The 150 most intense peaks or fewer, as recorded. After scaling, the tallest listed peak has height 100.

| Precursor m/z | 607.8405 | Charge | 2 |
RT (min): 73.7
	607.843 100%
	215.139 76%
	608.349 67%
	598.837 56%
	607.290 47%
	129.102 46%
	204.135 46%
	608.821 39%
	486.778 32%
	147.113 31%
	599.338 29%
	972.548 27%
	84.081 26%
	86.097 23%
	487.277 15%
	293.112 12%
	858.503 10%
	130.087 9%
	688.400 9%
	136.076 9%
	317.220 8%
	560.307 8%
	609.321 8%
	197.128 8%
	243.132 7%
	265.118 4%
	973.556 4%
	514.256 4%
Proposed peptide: EINGLKNELGK - 0.99
Modified residues: none; Elemental formula: C52H91N15O18; Mass error: -0.2 ppm; Share of listed intensity explained: 83%; Cleavages seen: 7 of 10; Protein's organism: Pseudomonas putida; Order not shown by the fragments: E1-I2, G4-L5, N7-E8
Peak labels:
- 147.113: y1
- 204.135: y2
- 317.220: y3
- 560.307: y5
- 688.400: y6
- 858.503: y8
- 972.548: y9
- 486.778: y9++
- 243.132: b2
- 129.102: y1-H2O
- 130.087: y1-NH3
- 215.139: a2
- 598.837: parent-H2O++
- 607.843: parent++
- 84.081: immonium K-NH3
- 86.097: immonium L/I
- 487.277: y9++ 13C
- 599.338: parent-H2O++ 13C
- 608.349: parent++ 13C
- 973.556: y9 13C

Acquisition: Sampled organism(s): Pseudomonas putida KT2440. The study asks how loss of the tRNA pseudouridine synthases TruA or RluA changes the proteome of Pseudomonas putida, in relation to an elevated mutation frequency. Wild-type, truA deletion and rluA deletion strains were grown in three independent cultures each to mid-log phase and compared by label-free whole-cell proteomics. Proteins were digested with trypsin. Instrument | LTQ Orbitrap XL.